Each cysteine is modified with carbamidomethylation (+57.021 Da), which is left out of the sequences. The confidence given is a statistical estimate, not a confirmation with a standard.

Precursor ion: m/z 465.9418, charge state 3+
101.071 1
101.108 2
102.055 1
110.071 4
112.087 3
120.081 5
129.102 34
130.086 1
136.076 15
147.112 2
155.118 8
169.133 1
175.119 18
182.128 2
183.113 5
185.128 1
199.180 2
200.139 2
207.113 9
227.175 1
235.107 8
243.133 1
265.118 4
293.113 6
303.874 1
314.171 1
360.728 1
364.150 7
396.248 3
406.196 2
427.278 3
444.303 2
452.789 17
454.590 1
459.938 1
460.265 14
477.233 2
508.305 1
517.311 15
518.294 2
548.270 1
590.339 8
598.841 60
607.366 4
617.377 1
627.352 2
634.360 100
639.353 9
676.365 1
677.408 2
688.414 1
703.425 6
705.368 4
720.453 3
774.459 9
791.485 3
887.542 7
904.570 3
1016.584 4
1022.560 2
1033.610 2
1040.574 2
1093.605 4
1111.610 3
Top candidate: KAYELALYLRR
Confidence: 99%
Could also be: none
Elemental formula: C65H106N18O16
Theoretical neutral mass: 1394.8034 Da
Mass error: +0.1 ppm
Bond coverage: 9 of 10
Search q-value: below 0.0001
Organism: Homo sapiens
Order taken from the database: L9-R10
Peaks accounted for: y1+ (175.119); y3+ (444.303); y4+ (607.366); y5+ (720.453); y5++ (360.728); y6+ (791.485); y6++ (396.248); y7+ (904.570); y7++ (452.789); y8+ (1033.610); y8++ (517.311); y9++ (598.841); y10++ (634.360); b2+ (200.139); b6+ (676.365); y3-NH3+ (427.278); y4-NH3+ (590.339); y5-NH3+ (703.425); y6-NH3+ (774.459); y7-NH3+ (887.542); y8-NH3+ (1016.584); y8-H2O++ (508.305); b2-H2O+ (182.128); b2-NH3+ (183.113); a1+ (101.108); prec-H2O+++ (459.938); prec-NH3+++ (460.265); internal LA (185.128); internal AY-CO (207.113); internal AY (235.107); internal EL (243.133); internal YE-CO (265.118); internal YE (293.113); internal ELA (314.171); internal AYE (364.150); internal YEL (406.196); internal AYEL (477.233); Imm-E (102.055); Imm-R-NH3 (112.087); Imm-Y (136.076)

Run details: The sample is from Homo sapiens. Sample details: material: right atrium biopsy; clinical group: mitral valve regurgitation; fraction: 6. Proteolysis was carried out with trypsin. The mass spectrometer used was Q Exactive, with HCD as the fragmentation method.